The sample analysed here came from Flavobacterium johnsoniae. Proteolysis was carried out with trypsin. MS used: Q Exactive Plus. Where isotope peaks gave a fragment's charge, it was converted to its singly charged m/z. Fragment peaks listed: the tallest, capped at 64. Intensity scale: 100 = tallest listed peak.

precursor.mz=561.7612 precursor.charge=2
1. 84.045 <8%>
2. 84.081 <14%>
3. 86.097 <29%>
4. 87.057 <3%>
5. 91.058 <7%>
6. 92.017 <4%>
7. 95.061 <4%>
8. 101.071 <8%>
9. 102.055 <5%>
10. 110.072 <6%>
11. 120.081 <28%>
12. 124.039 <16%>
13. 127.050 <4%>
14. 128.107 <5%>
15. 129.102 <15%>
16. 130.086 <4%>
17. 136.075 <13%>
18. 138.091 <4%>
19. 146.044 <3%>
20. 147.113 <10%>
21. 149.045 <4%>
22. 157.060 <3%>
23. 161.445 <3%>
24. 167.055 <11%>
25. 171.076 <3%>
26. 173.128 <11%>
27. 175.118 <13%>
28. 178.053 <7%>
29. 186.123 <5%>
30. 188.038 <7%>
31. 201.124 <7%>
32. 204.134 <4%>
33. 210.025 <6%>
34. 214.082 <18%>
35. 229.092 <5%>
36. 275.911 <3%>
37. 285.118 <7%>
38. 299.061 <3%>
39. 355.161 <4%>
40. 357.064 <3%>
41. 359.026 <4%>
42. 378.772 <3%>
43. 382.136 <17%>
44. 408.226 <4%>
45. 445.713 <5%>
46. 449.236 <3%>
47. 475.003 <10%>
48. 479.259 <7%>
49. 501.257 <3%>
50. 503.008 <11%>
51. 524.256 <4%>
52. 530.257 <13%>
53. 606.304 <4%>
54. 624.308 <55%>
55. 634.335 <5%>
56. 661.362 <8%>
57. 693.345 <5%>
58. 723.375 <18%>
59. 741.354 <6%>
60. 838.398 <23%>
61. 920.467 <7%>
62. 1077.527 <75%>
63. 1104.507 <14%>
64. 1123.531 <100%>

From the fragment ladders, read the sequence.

The precursor has m/z 561.7612 and charge 2+, which gives a neutral mass of 1121.508 Da.

y ladder from the C-terminus, baseline water + proton = 19.018:
y1 175.118: +156.100 = R
y? 624.308: +449.190 = a gap, left open
y? 723.375: +99.067 = V
y? 838.398: +115.023 = D
Final y -> MH+: 284.12 = tentatively F + H, order unknown

Stepping through the b ions from the N-terminus, beginning from a proton (1.007):
b1 157.060: +156.053 = Q with the terminal +27.99
b2 214.082: +57.022 = G
b3 285.118: +71.036 = A

So far the sequence reads (+27.99)-QGADV(449.190 Da)R, with masses in place of the unread parts.

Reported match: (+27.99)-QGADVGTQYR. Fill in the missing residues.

Gap 449.190 -> GTQY (449.191)
The peptide's calculated mass is 1121.510 Da.

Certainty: 0.90
Explained peaks: 624.31 (y5), 838.40 (y7), 214.08 (b2), 723.38 (y6), 382.14 (b4-H2O), 136.08 (imm Y), 175.12 (y1), 84.05 (imm Q-NH3), 101.07 (imm Q), 285.12 (b3), 606.30 (y5-H2O), 157.06 (b1)